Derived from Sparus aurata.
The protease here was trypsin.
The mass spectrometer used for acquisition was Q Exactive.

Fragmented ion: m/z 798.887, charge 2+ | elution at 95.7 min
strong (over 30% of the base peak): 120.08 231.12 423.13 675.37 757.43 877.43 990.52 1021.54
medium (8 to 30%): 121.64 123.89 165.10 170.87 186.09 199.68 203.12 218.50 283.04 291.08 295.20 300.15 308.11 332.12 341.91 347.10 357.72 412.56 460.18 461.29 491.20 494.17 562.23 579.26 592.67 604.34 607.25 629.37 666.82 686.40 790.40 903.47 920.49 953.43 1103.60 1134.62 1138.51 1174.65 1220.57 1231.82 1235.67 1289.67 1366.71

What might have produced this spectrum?
FC[Carbamidomethyl]DALISDAGIATSR
Estimated confidence: secure

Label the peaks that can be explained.
604.34 (y(6)); 675.37 (y(7) +A); 790.40 (y(8) +D); 877.43 (y(9) +S); 990.52 (y(10) +I); 1103.60 (y(11) +L); 1174.65 (y(12) +A); 1289.67 (y(13) +D); 308.11 (b(2) +FC[Carbamidomethyl]); 423.13 (b(3) +D); 494.17 (b(4) +A); 607.25 (b(5) +L); 579.26 (a(5)); 300.15 (DAL internal); 347.10 (C[Carbamidomethyl]DA internal); 460.18 (C[Carbamidomethyl]DAL internal); 120.08 (imm F)

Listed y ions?
y6, y7, y8, y9, y10, y11, y12 and y13.